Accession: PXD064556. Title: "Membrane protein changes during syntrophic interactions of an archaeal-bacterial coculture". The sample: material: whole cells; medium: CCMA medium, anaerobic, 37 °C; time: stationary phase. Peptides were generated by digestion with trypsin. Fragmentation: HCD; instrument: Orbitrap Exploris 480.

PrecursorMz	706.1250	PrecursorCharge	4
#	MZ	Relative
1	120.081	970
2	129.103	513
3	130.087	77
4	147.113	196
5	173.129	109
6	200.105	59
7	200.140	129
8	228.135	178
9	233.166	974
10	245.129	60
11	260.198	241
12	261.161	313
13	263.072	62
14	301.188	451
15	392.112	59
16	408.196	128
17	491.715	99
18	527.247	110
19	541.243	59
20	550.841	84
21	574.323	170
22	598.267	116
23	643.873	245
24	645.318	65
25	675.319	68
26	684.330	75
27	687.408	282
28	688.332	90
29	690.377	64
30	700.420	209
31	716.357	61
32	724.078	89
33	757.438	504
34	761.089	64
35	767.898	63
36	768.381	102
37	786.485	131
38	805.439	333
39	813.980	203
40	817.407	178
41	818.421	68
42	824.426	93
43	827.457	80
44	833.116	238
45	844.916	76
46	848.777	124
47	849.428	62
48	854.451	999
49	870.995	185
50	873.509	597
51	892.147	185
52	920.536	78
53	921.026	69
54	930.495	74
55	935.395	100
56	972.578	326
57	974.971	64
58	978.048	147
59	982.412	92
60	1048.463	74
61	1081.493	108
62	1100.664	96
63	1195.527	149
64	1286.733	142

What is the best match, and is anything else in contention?
FLM[+15.9949]DESKDVNINIGEKVSVLNAEIK
Estimated confidence: high

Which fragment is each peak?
{"imm(F)": 120.08, "y1-H2O+": 129.10, "y1-NH3+": 130.09, "y1+": 147.11, "NI-CO internal": 200.14, "NI internal": 228.14, "a2+": 233.17, "y2+": 260.20, "b2+": 261.16, "M[+15.9949]D internal": 263.07, "M[+15.9949]DE internal": 392.11, "b3+": 408.20, "b8++": 491.72, "b9++": 541.24, "y10++": 550.84, "y5+": 574.32, "b10++": 598.27, "y12++": 643.87, "y6+": 687.41, "y13++": 700.42, "y20+++": 724.08, "y14++": 757.44, "b13++": 768.38, "y7+": 786.49, "y22+++": 805.44, "y15++": 813.98, "y23+++": 854.45, "y16++": 871.00, "y8+": 873.51, "y24+++": 892.15, "y17++": 920.54, "y9+": 972.58, "y18++": 978.05, "b8+": 982.41, "b9+": 1081.49, "y10+": 1100.66, "b10+": 1195.53, "y12+": 1286.73}